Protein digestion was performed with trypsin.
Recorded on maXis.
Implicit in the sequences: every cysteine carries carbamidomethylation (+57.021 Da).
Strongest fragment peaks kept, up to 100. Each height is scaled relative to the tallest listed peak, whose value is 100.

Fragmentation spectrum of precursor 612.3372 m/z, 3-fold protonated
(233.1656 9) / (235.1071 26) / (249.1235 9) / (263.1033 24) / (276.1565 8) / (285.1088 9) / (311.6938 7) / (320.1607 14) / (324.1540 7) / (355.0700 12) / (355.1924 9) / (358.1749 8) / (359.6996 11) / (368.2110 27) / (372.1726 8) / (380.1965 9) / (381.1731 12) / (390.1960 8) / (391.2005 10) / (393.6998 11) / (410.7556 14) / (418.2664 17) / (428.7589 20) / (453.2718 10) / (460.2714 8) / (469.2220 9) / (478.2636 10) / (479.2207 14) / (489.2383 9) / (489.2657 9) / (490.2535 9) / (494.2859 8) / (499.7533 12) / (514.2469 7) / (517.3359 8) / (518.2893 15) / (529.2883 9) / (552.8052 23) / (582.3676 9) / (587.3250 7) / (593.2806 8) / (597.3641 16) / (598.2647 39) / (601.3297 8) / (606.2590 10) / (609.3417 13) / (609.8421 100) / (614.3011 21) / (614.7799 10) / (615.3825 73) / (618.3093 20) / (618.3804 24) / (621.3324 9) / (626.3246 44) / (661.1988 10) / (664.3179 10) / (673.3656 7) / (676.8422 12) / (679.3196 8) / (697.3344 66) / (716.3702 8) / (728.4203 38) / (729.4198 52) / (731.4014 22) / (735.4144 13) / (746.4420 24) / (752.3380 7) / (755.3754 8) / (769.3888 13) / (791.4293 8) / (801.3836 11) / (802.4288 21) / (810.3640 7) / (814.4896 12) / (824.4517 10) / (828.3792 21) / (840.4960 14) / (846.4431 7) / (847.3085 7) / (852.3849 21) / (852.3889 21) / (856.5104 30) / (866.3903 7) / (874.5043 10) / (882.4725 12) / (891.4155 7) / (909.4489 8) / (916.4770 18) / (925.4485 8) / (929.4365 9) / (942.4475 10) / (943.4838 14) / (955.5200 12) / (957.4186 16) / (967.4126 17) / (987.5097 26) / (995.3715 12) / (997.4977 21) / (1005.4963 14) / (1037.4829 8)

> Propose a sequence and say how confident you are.
KQILHDIANALEVNEK (prob. 99%)

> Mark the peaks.
b4-H2O++ (233.17); y2 (276.16); b6-NH3++ (359.70); b6++ (368.21); y3 (390.20); b8++ (460.27); y4 (489.27); b10++ (552.81); y5 (618.31); y12++ (676.84); y6 (731.40); b6 (735.41); y7 (802.43); y8 (916.48); y9 (987.51)